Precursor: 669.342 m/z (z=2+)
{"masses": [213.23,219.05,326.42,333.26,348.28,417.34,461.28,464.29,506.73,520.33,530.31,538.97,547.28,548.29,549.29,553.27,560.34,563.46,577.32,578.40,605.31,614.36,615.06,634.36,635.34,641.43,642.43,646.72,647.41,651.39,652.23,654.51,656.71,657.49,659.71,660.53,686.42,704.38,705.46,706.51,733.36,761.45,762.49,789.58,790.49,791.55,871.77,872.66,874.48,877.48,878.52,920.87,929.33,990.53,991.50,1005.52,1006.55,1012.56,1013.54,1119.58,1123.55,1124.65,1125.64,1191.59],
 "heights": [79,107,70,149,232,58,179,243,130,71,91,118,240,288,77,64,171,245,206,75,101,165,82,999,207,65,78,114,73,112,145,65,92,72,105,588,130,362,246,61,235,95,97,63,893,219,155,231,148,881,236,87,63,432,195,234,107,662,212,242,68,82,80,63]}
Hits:
#1 AFELSGVGLMGEK [99%]
Modified residues: none
Chemical formula: C59H96N14O19S
Theoretical neutral mass: 1336.6697 Da
Bonds covered: 10 of 12
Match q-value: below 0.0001
Neutral mass: 1336.669 Da
Fragment annotation: {"y3": 333.26, "y4": 464.29, "y5": 577.32, "y6": 634.36, "y7": 733.36, "y8": 790.49, "y9": 877.48, "y10": 990.53, "y11": 1119.58, "b2": 219.05, "b3": 348.28, "b4": 461.28, "b5": 548.29, "b6": 605.31, "b7": 704.38, "b8": 761.45, "b9": 874.48, "b10": 1005.52, "b12": 1191.59, "b5-H2O": 530.31, "b7-H2O": 686.42, "a5": 520.33, "y5-NH3 or y11++": 560.34, "prec-H2O++": 660.53, "b5 M+1": 549.29, "y5 M+1": 578.40, "y6 M+1": 635.34, "y8 M+1": 791.55, "y9 M+1": 878.52, "y10 M+1": 991.50, "b10 M+1": 1006.55}

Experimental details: The study's record names Bathymodiolus thermophilus and Bathymodiolus azoricus. Experimental condition: material: gill tissue. Protein cleavage by trypsin. Fragment tolerance: 0.5 m/z.